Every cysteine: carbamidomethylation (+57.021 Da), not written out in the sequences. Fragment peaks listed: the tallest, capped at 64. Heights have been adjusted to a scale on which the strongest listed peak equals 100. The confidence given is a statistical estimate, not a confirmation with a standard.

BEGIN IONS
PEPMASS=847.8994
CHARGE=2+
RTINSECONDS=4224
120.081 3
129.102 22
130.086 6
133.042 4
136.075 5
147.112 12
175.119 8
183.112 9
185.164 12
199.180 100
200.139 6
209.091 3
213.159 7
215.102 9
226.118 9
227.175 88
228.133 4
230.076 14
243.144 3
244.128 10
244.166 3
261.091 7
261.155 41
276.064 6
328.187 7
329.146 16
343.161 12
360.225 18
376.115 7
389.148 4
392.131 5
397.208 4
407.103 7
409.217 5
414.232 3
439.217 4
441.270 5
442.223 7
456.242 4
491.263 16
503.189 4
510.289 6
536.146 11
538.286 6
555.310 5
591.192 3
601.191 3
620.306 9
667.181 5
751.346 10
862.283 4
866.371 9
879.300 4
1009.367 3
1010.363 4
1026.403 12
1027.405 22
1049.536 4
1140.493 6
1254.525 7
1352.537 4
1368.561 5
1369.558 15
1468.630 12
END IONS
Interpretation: ILVDNLCDMEMVNK picked at isotope +1
ID confidence: 85%
Modifications: only the fixed ones
Chemical formula: C70H120N18O24S3
Theoretical neutral mass: 1692.7885 Da
Bond coverage: 12 of 13
Source protein: Protein phosphatase 1 regulatory subunit 12A (PPP1R12A, O14974)
Position in protein: 250-263
Labelled peaks: 129.102 y1-H2O, 130.086 y1-NH3, 133.042 Imm-C(cam), 147.112 y1, 185.164 internal-LV-CO, 199.180 a2, 200.139 internal-NL-CO, 213.159 internal-LV, 215.102 internal-VD, 227.175 b2, 228.133 internal-NL, 230.076 internal-DN, 243.144 y2-H2O, 244.128 y2-NH3, 261.091 internal-ME, 261.155 y2, 276.064 internal-CD, 328.187 internal-LVD, 329.146 internal-VDN, 343.161 internal-DNL, 360.225 y3, 376.115 internal-DME, 389.148 internal-LCD, 392.131 internal-MEM, 407.103 internal-CDM, 441.270 b4, 491.263 y4, 503.189 internal-DNLC, 536.146 internal-CDME, 538.286 b5-NH3, 555.310 b5, 620.306 y5, 751.346 y6, 866.371 y7, 1009.367 y8-NH3, 1010.363 y8-NH3 iso1, 1026.403 y8, 1027.405 y8 iso1, 1368.561 y11, 1369.558 y11 iso1

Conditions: Sample: Homo sapiens. Protein digestion was performed with trypsin. The peptide ions were fragmented by HCD.